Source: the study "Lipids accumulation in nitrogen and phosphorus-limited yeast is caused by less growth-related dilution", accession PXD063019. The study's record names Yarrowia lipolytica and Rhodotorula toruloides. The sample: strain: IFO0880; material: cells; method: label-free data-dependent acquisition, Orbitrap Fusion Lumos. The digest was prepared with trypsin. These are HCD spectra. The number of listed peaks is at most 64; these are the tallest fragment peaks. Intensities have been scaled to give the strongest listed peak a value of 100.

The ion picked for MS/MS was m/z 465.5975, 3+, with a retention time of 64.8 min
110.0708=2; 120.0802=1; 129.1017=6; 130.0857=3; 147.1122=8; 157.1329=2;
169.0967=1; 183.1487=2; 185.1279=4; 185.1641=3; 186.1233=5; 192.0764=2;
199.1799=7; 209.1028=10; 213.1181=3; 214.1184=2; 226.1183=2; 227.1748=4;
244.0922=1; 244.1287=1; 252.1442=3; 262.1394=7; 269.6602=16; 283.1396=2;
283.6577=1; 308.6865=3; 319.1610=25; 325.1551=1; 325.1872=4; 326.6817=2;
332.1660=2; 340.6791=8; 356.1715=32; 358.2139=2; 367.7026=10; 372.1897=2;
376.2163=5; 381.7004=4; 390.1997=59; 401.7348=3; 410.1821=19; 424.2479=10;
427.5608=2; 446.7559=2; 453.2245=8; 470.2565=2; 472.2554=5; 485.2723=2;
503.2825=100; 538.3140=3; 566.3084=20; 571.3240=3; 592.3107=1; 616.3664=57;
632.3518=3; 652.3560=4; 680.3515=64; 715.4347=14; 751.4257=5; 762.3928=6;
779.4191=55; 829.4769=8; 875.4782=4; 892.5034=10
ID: AHFPINVIIAGDK
Assignment confidence: 0.99
Modified residues: none | Precursor mass error: -0.8 ppm | Matched intensity: 86% | Termini: one end was not made by the enzyme
Peak assignments: 110.07 [imm(H)] | 120.08 [imm(F)] | 129.10 [y1-H2O] | 130.09 [y1-NH3] | 147.11 [y1] | 157.13 [int IA-CO] | 185.13 [int IA] | 186.12 [int NV-CO] | 199.18 [int II-CO] | 209.10 [b2] | 214.12 [int NV] | 227.17 [int II] | 244.09 [int AGD] | 244.13 [y2-H2O] | 252.14 [y5 2+] | 262.14 [y2] | 283.66 [b5 2+] | 308.69 [y6 2+] | 319.16 [y3] | 325.19 [int PIN] | 332.17 [b6-NH3 2+] | 340.68 [b6 2+] | 356.17 [b3] | 358.21 [int FPI] | 372.19 [y4-H2O] | 381.70 [b7-NH3 2+] | 390.20 [y4] | 446.76 [b8 2+] | 453.22 [b4] | 472.26 [int FPIN] | 485.27 [y5-H2O] | 503.28 [y5] | 538.31 [a5] | 566.31 [b5] | 616.37 [y6] | 652.36 [a6] | 680.35 [b6] | 715.43 [y7] | 751.43 [a7] | 762.39 [b7-NH3] | 779.42 [b7] | 829.48 [y8] | 875.48 [b8-NH3] | 892.50 [b8]